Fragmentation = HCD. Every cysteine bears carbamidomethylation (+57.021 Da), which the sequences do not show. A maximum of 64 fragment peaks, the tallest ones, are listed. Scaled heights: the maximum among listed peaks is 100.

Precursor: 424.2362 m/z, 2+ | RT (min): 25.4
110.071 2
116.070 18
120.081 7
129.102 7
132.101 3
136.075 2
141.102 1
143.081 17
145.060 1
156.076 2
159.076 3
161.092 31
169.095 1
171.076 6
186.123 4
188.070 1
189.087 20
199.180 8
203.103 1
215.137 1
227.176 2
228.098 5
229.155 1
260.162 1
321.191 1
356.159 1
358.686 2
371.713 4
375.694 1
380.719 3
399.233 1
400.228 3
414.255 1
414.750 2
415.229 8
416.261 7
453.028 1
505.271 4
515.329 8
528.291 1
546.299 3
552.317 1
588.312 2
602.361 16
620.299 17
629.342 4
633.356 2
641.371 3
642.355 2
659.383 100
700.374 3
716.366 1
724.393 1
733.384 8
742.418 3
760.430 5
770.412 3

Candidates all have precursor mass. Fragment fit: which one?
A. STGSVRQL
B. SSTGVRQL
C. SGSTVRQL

STGSVRQL, option A.

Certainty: confident, 99%
Fragment assignments: y1 = 132.101, y2 = 260.162, y3 = 416.261, y4 = 515.329, y5 = 602.361, y6 = 659.383, y7 = 760.430, y7(2+) = 380.719, b2 = 189.087, b6 = 588.312, b7 = 716.366, b7(2+) = 358.686, y3-NH3 = 399.233, y6-H2O = 641.371, y6-NH3 = 642.355, y6-H2O(2+) = 321.191, y7-H2O = 742.418, y7-H2O(2+) = 371.713, b2-H2O = 171.076, b3-H2O = 228.098, a2 = 161.092, prec-H2O(2+) = 415.229, internal GS = 145.060, internal TG = 159.076, internal GSVR = 400.228